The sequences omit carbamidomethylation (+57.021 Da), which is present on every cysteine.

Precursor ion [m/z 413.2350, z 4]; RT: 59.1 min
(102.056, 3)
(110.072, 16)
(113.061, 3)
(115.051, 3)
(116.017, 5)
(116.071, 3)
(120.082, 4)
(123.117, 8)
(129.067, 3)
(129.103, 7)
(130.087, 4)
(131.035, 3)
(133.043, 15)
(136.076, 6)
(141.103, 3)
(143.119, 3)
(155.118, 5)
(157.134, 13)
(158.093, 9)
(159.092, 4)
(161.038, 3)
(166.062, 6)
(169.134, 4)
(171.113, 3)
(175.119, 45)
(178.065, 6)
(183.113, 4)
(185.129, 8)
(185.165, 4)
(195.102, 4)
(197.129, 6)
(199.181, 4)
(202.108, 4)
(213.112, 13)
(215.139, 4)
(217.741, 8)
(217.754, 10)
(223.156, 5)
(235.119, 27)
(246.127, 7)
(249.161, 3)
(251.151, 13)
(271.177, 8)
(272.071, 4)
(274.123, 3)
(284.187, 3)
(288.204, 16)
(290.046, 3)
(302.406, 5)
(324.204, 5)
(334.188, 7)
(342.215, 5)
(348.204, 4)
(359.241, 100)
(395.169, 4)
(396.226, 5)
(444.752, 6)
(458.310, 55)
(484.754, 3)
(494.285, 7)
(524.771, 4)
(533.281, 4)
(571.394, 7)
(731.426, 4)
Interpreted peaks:
y1 +R	175.12
y2 +L	288.20
y3 +A	359.24
y4 +V	458.31
y5 +L	571.39
y6 +C	731.43
b2 +VP	197.13
b3 +H	334.19
y1-17	158.09
y2-17	271.18
y3-17	342.22
a2	169.13
VA-28 internal	143.12
AL-28 internal	157.13
VA internal	171.11
AL internal	185.13
LT internal	215.14
HL-28 internal	223.16
PH internal	235.12
CL-28 internal	246.13
HL internal	251.15
CL internal	274.12
PHL internal	348.20
immonium E	102.06
immonium H	110.07
immonium C(cam)	133.04
Interpretation: VPHLTK[GG]ECLVALR [99%]
Monoisotopic mass: 1648.9083 Da
Precursor mass error: +1.6 ppm
Share of listed intensity explained: 68%
Backbone bonds with an ion: 8 of 12
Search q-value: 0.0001
Protein match: Glutathione S-transferase omega-2 (GSTO2, Q9H4Y5)
Location: 123-135
Taxon: Homo sapiens
Measured neutral mass: 1648.911 Da
Order not shown by the fragments: V1-P2, L4-E7

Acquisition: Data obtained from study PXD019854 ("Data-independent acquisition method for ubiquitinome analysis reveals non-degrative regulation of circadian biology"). The analysed material came from Homo sapiens. Sample conditions: strain: U2OS; material: cells; treatment: MG132 (proteasome inhibitor); dose: 10 µM; time: 4 h; medium: DMEM with 10% fetal bovine serum; extract: diGly (K-ε-GG) antibody enrichment; fraction: pool P2. The enzyme used for digestion was trypsin. Instrument: Q Exactive; fragmentation: HCD.